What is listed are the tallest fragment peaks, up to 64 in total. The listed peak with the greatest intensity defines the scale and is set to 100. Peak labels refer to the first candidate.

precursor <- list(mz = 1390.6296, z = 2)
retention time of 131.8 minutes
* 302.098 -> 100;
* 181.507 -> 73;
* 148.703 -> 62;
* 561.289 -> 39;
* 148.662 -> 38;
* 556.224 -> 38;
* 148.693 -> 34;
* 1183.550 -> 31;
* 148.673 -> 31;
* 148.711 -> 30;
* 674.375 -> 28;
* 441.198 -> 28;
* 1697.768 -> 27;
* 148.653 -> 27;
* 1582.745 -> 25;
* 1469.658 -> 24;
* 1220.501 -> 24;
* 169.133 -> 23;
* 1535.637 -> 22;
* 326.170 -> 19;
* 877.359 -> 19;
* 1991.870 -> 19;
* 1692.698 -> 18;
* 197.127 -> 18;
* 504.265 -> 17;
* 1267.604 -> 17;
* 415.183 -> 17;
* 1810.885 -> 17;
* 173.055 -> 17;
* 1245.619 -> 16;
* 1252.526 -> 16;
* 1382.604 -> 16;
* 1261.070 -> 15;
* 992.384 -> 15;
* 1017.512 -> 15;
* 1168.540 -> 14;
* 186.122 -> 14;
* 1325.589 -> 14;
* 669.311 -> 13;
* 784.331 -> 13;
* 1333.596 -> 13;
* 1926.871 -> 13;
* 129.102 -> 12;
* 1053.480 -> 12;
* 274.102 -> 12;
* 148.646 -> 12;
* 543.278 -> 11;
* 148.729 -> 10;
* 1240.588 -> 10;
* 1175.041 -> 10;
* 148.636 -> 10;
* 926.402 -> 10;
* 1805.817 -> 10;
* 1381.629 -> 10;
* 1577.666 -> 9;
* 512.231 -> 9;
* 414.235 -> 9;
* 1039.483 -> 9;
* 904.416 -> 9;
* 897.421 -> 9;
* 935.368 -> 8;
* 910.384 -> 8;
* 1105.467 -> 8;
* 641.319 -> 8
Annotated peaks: 173.055 = b2, 274.102 = a3, 302.098 = b3, 326.170 = internal PVE, 414.235 = internal DLGK, 415.183 = b4, 441.198 = internal PVED, 504.265 = y4, 512.231 = b5, 543.278 = y5-H2O, 556.224 = internal PVEDD, 561.289 = y5, 669.311 = internal PVEDDI, 674.375 = y6, 897.421 = y16-NH3 2+, 904.416 = y8, 1017.512 = y9, 1168.540 = y10, 1175.041 = y21-NH3 2+, 1183.550 = y21 2+, 1267.604 = y11, 1381.629 = precursor-H2O 2+, 1382.604 = y12, 1469.658 = y13, 1582.745 = y14, 1697.768 = y15, 1810.885 = y16, 1991.870 = b18
Potential peptides:
#1 DGELPVEDDIDLSDVELDDLGKDEL with a sodium ion in place of a proton (+21.982 Da); the site is not settled (0.90)
Protein match: Protein disulfide-isomerase A6 (PDIA6, Q15084) | Measured neutral mass: 2779.245 Da

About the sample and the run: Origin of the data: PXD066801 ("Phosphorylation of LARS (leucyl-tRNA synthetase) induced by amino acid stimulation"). Source organism: Homo sapiens. HEK293T cells transfected with FLAG-LARS; RIPA lysis, anti-FLAG resin pull-down, SDS-PAGE, in-gel trypsin digestion of LARS band, graphite desalting; label-free LC-MS/MS on Orbitrap Eclipse. Experimental condition: strain: HEK293T; material: cells; genotype: overexpression of FLAG-tagged LARS; extract: anti-FLAG affinity purification, in-gel digest of LARS band. The peptides result from digestion with trypsin. The mass spectrometer was Orbitrap Eclipse.